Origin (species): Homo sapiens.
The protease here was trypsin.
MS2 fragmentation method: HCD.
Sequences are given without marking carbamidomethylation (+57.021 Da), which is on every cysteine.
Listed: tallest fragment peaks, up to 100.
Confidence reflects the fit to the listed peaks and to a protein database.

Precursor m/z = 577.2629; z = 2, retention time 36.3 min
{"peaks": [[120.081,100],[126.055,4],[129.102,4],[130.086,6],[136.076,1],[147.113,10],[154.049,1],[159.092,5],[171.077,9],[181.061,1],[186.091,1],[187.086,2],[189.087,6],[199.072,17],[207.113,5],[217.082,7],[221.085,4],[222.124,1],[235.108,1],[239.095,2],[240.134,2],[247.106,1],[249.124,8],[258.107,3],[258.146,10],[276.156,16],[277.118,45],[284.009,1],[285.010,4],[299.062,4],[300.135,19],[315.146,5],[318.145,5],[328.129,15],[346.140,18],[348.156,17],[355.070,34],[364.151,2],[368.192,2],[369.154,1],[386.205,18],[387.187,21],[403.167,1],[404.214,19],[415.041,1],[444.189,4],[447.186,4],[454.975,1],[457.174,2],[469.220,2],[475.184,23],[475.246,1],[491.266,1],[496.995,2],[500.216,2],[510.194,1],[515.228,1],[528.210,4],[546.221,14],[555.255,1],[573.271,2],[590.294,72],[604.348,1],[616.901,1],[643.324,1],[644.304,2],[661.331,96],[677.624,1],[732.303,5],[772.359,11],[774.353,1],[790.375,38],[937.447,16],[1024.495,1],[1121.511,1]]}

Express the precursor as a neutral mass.
1152.511 Da, from (m/z − 1.00728) × 2.

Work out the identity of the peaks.
147.113: y1+ +K
276.156: y2+ +E
404.214: y3+ +Q
590.294: y4+ +W
661.331: y5+ +A
790.375: y6+ +E
937.447: y7+ +F
469.220: y7++
217.082: b2+ +Q(+0.98)S
364.151: b3+ +F
129.102: y1-H2O+
130.086: y1-NH3+
258.146: y2-H2O+
386.205: y3-H2O+
387.187: y3-NH3+
573.271: y4-NH3+
643.324: y5-H2O+
644.304: y5-NH3+
772.359: y6-H2O+
199.072: b2-H2O+
346.140: b3-H2O+
475.184: b4-H2O+
546.221: b5-H2O+
732.303: b6-H2O+
189.087: a2+
207.113: int(SF-CO)
235.108: int(SF)
249.124: int(FE-CO)
258.107: int(QE)
277.118: int(FE)
315.146: int(WQ)
348.156: int(FEA)
444.189: int(WQE)
515.228: int(EAWQ)
120.081: immonium F
159.092: immonium W

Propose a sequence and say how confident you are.
Q(+0.98)SFEAWQEK
Posterior probability: 99%